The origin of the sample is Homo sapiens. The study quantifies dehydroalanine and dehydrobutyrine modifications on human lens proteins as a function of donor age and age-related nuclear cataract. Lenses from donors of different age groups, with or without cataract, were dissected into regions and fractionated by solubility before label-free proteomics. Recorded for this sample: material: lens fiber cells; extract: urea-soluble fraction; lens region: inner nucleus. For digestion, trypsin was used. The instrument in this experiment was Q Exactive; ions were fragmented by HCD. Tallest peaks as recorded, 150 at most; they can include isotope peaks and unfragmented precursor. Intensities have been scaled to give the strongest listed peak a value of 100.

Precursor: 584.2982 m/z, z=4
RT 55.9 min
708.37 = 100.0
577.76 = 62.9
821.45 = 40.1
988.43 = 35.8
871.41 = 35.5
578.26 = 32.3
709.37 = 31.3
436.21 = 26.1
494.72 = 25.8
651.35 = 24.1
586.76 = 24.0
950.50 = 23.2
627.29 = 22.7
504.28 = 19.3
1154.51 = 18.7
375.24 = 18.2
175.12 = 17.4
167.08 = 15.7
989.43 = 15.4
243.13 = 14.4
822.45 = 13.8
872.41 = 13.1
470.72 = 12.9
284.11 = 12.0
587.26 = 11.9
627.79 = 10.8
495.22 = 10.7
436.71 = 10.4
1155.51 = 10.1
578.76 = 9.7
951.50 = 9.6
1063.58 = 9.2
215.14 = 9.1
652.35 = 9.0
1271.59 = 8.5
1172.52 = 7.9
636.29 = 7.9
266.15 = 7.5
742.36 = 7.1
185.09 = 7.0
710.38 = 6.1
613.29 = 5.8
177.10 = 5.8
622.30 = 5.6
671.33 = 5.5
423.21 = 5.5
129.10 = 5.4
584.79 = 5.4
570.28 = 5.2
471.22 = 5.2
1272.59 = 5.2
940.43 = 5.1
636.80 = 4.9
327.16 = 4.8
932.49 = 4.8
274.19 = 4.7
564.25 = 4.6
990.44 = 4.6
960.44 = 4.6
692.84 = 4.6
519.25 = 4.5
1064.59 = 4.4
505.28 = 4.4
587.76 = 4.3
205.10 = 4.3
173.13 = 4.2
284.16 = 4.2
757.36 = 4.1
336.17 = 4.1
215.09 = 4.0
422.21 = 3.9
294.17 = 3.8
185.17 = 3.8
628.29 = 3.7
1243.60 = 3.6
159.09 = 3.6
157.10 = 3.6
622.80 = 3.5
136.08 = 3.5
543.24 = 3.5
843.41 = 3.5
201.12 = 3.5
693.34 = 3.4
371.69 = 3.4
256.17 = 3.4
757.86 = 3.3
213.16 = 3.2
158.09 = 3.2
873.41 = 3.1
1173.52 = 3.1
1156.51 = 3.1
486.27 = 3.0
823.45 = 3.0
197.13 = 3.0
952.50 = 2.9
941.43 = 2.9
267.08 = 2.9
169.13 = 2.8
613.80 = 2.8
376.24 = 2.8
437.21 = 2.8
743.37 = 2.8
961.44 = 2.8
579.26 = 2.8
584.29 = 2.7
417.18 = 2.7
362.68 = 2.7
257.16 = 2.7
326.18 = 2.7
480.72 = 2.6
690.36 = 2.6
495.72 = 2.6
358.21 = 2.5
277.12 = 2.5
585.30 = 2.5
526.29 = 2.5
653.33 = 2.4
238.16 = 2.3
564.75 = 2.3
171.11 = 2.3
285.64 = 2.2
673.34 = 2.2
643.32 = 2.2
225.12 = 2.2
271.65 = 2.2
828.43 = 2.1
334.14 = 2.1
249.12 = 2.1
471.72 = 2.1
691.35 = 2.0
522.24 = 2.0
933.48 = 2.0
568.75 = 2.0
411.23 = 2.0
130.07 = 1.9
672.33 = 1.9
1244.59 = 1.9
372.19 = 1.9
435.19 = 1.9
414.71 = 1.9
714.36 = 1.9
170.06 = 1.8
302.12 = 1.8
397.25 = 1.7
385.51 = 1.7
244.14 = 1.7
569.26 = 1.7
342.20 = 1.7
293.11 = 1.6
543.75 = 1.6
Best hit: not identified
Precursor neutral mass: 2333.164 Da